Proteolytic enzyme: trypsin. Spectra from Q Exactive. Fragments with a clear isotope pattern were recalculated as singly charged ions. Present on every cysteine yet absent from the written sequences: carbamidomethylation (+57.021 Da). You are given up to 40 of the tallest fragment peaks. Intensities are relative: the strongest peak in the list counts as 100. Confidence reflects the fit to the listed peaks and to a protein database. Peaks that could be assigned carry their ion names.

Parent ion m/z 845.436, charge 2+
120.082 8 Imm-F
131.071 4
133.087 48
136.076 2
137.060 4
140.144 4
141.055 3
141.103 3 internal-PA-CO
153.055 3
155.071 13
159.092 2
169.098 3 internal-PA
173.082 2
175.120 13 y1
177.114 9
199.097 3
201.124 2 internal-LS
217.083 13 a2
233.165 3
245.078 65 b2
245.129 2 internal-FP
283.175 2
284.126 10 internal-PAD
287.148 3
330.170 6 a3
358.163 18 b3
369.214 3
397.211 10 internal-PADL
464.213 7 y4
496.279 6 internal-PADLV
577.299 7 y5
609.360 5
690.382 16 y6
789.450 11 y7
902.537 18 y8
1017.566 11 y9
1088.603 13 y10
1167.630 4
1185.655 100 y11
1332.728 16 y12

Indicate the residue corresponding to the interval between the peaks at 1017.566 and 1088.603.
Observed 71.037, residue mass 71.037, matched to alanine (A).

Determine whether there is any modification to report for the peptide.
No modification to report.

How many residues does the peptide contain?
15 residues long.

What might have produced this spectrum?
DEIFPADLVLLSSDR (0.99)